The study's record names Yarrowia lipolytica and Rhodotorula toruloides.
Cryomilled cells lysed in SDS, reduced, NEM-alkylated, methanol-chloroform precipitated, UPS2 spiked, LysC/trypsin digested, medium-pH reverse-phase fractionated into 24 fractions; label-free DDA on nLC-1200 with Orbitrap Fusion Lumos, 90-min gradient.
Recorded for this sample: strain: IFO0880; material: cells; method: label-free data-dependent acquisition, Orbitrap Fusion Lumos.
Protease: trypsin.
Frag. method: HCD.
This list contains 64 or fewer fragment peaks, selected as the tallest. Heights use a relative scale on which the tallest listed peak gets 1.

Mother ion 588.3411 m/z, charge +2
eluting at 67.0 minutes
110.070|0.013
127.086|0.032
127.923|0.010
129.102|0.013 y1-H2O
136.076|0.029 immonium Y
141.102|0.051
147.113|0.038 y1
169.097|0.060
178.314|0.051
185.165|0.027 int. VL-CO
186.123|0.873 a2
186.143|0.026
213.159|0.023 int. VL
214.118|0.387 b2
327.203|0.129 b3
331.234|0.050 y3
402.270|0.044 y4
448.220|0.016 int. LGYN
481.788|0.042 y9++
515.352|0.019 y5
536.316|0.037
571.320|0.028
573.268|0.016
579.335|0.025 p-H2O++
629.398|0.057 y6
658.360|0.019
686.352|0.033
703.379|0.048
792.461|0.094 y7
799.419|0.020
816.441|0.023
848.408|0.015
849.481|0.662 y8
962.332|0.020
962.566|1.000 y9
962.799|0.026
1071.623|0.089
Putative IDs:
1) NVLGYNLAALK (high)
PTMs: none
Monoisotopic mass: 1174.6710 Da
Intensity explained: 85%
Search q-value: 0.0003